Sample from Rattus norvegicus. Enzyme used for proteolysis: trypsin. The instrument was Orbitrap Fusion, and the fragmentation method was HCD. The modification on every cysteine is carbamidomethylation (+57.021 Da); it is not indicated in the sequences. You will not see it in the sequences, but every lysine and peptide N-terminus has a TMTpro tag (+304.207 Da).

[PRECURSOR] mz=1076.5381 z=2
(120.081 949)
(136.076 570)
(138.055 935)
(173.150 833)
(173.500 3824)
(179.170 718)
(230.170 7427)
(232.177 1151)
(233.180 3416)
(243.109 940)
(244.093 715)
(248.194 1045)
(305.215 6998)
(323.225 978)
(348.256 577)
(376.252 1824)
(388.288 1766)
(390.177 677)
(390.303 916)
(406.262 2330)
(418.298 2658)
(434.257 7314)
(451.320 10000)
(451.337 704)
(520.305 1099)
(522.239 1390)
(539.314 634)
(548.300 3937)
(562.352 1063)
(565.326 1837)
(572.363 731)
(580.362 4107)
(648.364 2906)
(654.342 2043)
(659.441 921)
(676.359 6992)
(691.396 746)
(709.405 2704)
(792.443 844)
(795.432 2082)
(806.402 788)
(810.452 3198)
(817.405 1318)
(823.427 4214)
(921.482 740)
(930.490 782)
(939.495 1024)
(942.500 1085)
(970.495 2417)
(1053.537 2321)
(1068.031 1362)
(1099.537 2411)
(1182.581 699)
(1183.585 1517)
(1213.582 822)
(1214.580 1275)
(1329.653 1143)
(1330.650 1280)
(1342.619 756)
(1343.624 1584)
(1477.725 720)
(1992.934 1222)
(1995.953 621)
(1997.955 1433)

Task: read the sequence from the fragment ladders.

The precursor ion (m/z 1076.5381, charge 2+) has a neutral mass of 2151.062 Da.

Stepping through the y ions from the C-terminus, beginning from water plus a proton (19.018):
y1 451.320: +432.302 = K(+304.21)
y2 580.362: +129.042 = E
y3 709.405: +129.043 = E
y4 810.452: +101.047 = T
y5 939.495: +129.043 = E
y6 1053.537: +114.042 = N
y7 1182.581: +129.044 = E
y8 1329.653: +147.072 = F
Remaining mass between the last y ion and MH+: 822.42 = an unassigned stretch

b ladder (N-terminus first), start = proton (1.007):
b1 434.257: +433.250 = E with the terminal +304.21
b2 548.300: +114.043 = N
b3 676.359: +128.059 = Q
b4 823.427: +147.068 = F
b5 970.495: +147.068 = F
b6 1099.537: +129.042 = E
b7 1213.582: +114.045 = N
b8 1342.619: +129.037 = E

The spectrum is assigned to ENQFFENETEEK, calculated mass 2151.062 Da.

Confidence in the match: firm, 99%
Peaks accounted for:
120.081  imm F
243.109  int(NQ)
244.093  int(EN)
305.215  whole tag
390.177  int(NQF)
406.262  a1
434.257  b1
451.320  y1
520.305  a2
548.300  b2
562.352  y2-H2O
580.362  y2
648.364  a3
676.359  b3
691.396  y3-H2O
709.405  y3
792.443  y4-H2O
795.432  a4
806.402  b4-NH3
810.452  y4
823.427  b4
921.482  y5-H2O
939.495  y5
942.500  a5
970.495  b5
1053.537  y6
1068.031  prec-NH3 2+
1099.537  b6
1182.581  y7
1213.582  b7
1329.653  y8
1330.650  y8 iso1
1342.619  b8